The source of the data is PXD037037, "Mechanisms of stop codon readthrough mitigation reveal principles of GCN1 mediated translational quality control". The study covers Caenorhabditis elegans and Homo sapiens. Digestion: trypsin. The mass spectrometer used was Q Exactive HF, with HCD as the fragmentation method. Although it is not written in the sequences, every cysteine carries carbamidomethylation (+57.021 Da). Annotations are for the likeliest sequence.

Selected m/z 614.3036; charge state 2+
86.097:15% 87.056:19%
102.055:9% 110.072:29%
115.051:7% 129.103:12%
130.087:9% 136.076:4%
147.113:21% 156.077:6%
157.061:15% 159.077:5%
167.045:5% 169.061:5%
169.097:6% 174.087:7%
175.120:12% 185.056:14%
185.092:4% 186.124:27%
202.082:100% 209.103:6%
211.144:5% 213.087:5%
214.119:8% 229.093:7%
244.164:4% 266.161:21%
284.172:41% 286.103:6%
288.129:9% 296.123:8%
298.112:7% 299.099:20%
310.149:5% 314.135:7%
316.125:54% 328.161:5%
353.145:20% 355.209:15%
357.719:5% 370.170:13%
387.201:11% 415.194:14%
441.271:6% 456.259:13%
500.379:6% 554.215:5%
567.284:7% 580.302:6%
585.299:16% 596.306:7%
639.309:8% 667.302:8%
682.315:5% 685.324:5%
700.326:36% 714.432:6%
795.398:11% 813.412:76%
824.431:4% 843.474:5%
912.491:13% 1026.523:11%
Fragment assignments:
y1: 147.113
y2: 284.172
y3: 355.209
y4: 456.259
y5: 585.299
y6: 700.326
y7: 813.412
y9: 1026.523
b2: 202.082
b3: 316.125
b4: 415.194
y1-H2O: 129.103
y1-NH3: 130.087
y2-H2O: 266.161
y5-H2O: 567.284
y6-H2O: 682.315
y7-H2O: 795.398
b2-NH3: 185.056
b3-H2O: 298.112
b3-NH3: 299.099
a2: 174.087
a3: 288.129
a4: 387.201
internal NV-CO: 186.124
internal AH: 209.103
internal NV: 214.119
internal NN: 229.093
internal TAH: 310.149
internal NNV: 328.161
imm(L/I): 86.097
imm(N): 87.056
imm(E): 102.055
imm(H): 110.072
Best candidate: SNNVLDETAHK
How sure: 99%
PTMs: none | Chemical formula: C50H82N16O20 | Calculated monoisotopic mass: 1226.5891 Da | Explained intensity: 75% | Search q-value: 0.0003 | Organism: Caenorhabditis elegans